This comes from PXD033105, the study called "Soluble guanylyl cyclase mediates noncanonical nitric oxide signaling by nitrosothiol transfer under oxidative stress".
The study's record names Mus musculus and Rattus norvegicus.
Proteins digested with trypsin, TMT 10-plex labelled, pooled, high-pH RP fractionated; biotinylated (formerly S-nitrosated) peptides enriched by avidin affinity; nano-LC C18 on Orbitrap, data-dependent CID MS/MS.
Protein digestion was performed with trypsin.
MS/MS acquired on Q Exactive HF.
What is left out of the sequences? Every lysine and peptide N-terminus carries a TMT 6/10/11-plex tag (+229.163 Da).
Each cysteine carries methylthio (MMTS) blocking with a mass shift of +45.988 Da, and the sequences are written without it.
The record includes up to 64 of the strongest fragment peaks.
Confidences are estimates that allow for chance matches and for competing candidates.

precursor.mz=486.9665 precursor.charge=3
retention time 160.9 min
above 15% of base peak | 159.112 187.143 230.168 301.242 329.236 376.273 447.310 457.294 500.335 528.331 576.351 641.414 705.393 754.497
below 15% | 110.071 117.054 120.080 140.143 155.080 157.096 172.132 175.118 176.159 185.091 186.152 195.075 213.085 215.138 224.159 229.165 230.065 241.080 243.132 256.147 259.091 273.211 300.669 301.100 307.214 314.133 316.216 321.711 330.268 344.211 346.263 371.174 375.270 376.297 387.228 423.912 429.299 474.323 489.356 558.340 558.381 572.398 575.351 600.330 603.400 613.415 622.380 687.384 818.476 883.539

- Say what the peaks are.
  528.331: b3
457.294: b2
230.168: intact tag
376.273: y1
641.414: b4
447.310: y2
329.236: b1
576.351: y3
705.393: y4
754.497: b5
301.242: a1
500.335: a3
883.539: b6
613.415: a4
429.299: a2
687.384: y4-H2O
243.132: LE internal
818.476: y5
241.080: EE-H2O internal
215.138: LE-CO internal
259.091: EE internal
558.340: y3-H2O
224.159: y2²⁺

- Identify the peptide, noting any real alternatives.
    VQALLEEAK (confidence 85%)
  NLALLEEAK (confidence 5%)
More than one peptide fits the precursor and some of the fragments.

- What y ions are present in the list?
  y1, y2, y3, y4 and y5.

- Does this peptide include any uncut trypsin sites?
  None were missed.

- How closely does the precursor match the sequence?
  The calculated value is m/z 486.9693, and the resulting error is -5.7 ppm.